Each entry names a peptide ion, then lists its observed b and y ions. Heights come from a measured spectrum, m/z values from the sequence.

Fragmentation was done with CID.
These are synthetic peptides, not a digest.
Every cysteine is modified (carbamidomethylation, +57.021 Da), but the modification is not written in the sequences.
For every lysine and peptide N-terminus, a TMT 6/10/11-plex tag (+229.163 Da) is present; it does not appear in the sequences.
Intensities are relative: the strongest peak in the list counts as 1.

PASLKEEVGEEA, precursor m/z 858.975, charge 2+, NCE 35
398.260 (0.05) "b2",
485.292 (0.12) "b3",
504.230 (0.02) "y5",
542.842 (0.15) "b6²⁺",
598.376 (0.09) "b4",
607.363 (0.60) "b7²⁺",
616.832 (0.02) "y9²⁺",
633.273 (0.03) "y6",
656.897 (0.30) "b8²⁺",
685.408 (0.23) "b9²⁺",
695.867 (0.02) "y11²⁺",
749.930 (0.78) "b10²⁺",
762.315 (0.02) "y7",
814.451 (1.00) "b11²⁺",
955.634 (0.04) "b5",
1084.677 (0.05) "b6",
1119.573 (0.07) "y8",
1213.719 (0.04) "b7",
1232.657 (0.04) "y9",
1312.788 (0.02) "b8",
1319.689 (0.06) "y10",
1390.726 (0.02) "y11"

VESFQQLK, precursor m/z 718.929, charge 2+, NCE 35
329.239 (0.43) "b1",
376.276 (1.00) "y1",
458.281 (0.75) "b2",
489.360 (0.54) "y2",
490.292 (0.33) "y6²⁺",
545.313 (0.33) "b3",
554.814 (0.02) "y7²⁺",
617.418 (0.34) "y3",
692.382 (0.31) "b4",
745.477 (0.25) "y4",
820.440 (0.27) "b5",
892.545 (0.22) "y5",
948.499 (0.31) "b6",
979.577 (0.42) "y6",
1061.583 (0.21) "b7",
1108.620 (0.31) "y7"

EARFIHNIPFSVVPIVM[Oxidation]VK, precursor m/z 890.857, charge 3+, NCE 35
376.276 (0.08) "y1",
466.296 (0.05) "y6²⁺",
475.344 (0.02) "y2",
492.285 (0.01) "b6²⁺",
515.830 (0.01) "y7²⁺",
549.306 (0.08) "b7²⁺",
605.848 (0.15) "b8²⁺",
622.380 (0.02) "y3",
654.375 (0.01) "b9²⁺",
721.448 (0.03) "y4",
727.909 (0.05) "b10²⁺",
730.941 (0.03) "y11²⁺",
771.425 (0.08) "b11²⁺",
787.483 (0.01) "y12²⁺",
820.959 (0.12) "b12²⁺",
834.532 (0.01) "y5",
844.505 (0.01) "y13²⁺",
846.503 (0.03) "b5",
870.493 (1.00) "b13²⁺",
913.034 (0.01) "y14²⁺",
919.020 (0.03) "b14²⁺",
931.585 (0.30) "y6",
975.562 (0.04) "b15²⁺",
983.562 (0.01) "b6",
1025.096 (0.03) "b16²⁺",
1030.653 (0.06) "y7",
1097.605 (0.02) "b7",
1098.614 (0.03) "b17²⁺",
1121.161 (0.01) "y17²⁺",
1129.722 (0.02) "y8",
1148.148 (0.03) "b18²⁺",
1156.679 (0.02) "y18²⁺",
1210.689 (0.06) "b8",
1216.754 (0.02) "y9",
1460.875 (0.04) "y11",
1739.979 (0.02) "b13"

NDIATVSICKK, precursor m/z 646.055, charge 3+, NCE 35
188.642 (0.03) "y1²⁺",
344.213 (0.17) "b1",
367.270 (0.10) "y2²⁺",
376.276 (0.40) "y1",
447.286 (0.37) "y3²⁺",
459.240 (1.00) "b2",
503.828 (0.18) "y4²⁺",
547.344 (0.38) "y5²⁺",
572.324 (0.46) "b3",
596.878 (0.24) "y6²⁺",
682.920 (0.53) "y8²⁺",
733.534 (0.15) "y2",
739.462 (0.91) "y9²⁺",
744.409 (0.22) "b5",
780.945 (0.32) "b10²⁺",
893.564 (0.29) "y3",
930.509 (0.12) "b7",
1006.648 (0.07) "y4",
1043.593 (0.04) "b8",
1093.680 (0.17) "y5",
1192.749 (0.03) "y6",
1203.624 (0.02) "b9",
1293.797 (0.03) "y7",
1364.834 (0.02) "y8"

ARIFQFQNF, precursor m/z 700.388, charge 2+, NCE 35
280.129 (0.03) "y2",
408.188 (0.01) "y3",
423.263 (0.04) "b5²⁺",
457.308 (0.03) "b2",
496.798 (0.05) "b6²⁺",
555.256 (0.02) "y4",
560.827 (0.31) "b7²⁺",
570.393 (0.03) "b3",
617.848 (1.00) "b8²⁺",
683.315 (0.04) "y5",
717.461 (0.04) "b4",
845.519 (0.08) "b5",
992.588 (0.08) "b6",
1099.568 (0.02) "y8",
1120.646 (0.13) "b7"

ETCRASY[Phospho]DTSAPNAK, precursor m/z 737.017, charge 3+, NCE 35
329.708 (0.12) "y4²⁺",
359.213 (0.05) "b1",
365.226 (0.01) "y5²⁺",
376.276 (0.12) "y1",
388.700 (0.09) "b4²⁺",
424.218 (0.06) "b5²⁺",
447.313 (0.12) "y2",
459.266 (0.02) "y7²⁺",
460.260 (0.03) "b2",
467.734 (0.04) "b6²⁺",
561.356 (0.11) "y3",
589.249 (0.09) "b7²⁺",
620.291 (0.05) "b3",
638.295 (0.07) "y9²⁺",
646.763 (0.88) "b8²⁺",
658.409 (1.00) "y4",
681.811 (0.03) "y10²⁺",
697.286 (0.24) "b9²⁺",
717.329 (0.08) "y11²⁺",
729.446 (0.09) "y5",
740.802 (0.03) "b10²⁺",
776.392 (0.38) "b4",
795.380 (0.04) "y12²⁺",
816.478 (0.11) "y6",
824.847 (0.03) "b12²⁺",
847.429 (0.02) "b5",
875.395 (0.02) "y13²⁺",
881.869 (0.07) "b13²⁺",
917.525 (0.46) "y7",
925.919 (0.08) "y14²⁺",
934.461 (0.02) "b6",
1032.552 (0.03) "y8",
1275.582 (0.02) "y9",
1292.518 (0.01) "b8",
1362.614 (0.02) "y10",
1433.651 (0.02) "y11",
1551.635 (0.03) "b11"

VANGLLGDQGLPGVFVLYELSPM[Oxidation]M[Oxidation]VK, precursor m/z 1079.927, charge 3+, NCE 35
376.276 (0.10) "y1",
400.276 (0.03) "b2",
433.737 (0.06) "y5²⁺",
475.344 (0.03) "y2",
477.254 (0.06) "y6²⁺",
514.319 (0.03) "b3",
679.849 (0.04) "y9²⁺",
684.424 (0.04) "b5",
769.415 (0.02) "y4",
797.508 (0.07) "b6",
854.530 (0.02) "b7",
866.468 (1.00) "y5",
908.993 (0.07) "y13²⁺",
953.500 (0.76) "y6",
969.557 (0.05) "b8",
986.030 (0.07) "y15²⁺",
1042.572 (0.05) "y16²⁺",
1066.584 (0.15) "y7",
1097.615 (0.05) "b9",
1154.637 (0.04) "b10",
1195.626 (0.07) "y8",
1267.721 (0.94) "b11",
1358.690 (0.07) "y9",
1421.795 (0.06) "b13",
1455.271 (0.02) "y25²⁺",
1471.774 (0.03) "y10",
1520.863 (0.22) "b14",
1570.842 (0.01) "y11",
1667.932 (0.05) "b15",
1717.911 (0.02) "y12",
1767.000 (0.07) "b16",
1880.084 (0.07) "b17"